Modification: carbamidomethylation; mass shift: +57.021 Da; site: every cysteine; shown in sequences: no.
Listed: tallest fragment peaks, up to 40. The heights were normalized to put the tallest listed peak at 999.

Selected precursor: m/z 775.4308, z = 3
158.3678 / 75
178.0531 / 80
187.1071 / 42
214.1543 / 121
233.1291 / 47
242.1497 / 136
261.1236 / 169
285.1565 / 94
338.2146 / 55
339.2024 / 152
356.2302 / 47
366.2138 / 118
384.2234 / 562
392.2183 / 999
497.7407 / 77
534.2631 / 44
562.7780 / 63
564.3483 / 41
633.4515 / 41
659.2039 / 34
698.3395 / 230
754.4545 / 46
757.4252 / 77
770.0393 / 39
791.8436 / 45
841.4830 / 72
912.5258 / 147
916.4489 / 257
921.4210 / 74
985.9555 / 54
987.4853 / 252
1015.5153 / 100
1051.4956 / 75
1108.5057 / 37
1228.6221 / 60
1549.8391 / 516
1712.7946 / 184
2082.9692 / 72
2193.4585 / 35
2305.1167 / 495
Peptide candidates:
1. ATANKEVLLCAGAIASPQILQR, 60%
Neutral mass: 2323.271 Da
Matched peaks: 912.5258 y8, 841.4830 y7, 1228.6221 b12, 754.4545 y6

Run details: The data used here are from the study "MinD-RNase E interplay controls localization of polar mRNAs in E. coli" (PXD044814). Biological source: Escherichia coli. The study asks which proteins localize E. coli mRNAs to the cell poles. Polar transcripts tagged with MS2 binding sites, or an untagged binding-site control, were expressed in a minicell-producing strain. Proteins bound to MS2-GFP were pulled down from purified minicells with anti-GFP and identified by LC-MS/MS. Recorded for this sample: strain: chi1488 (minicell-producing); material: minicells (cell poles); extract: anti-GFP pull-down of MS2-GFP-bound RNA, on-bead tryptic digest. The digesting enzyme was trypsin. The peptides were measured on Q Exactive Plus. Multiply charged fragments may be listed at their singly charged m/z, since the data were charge-deconvoluted.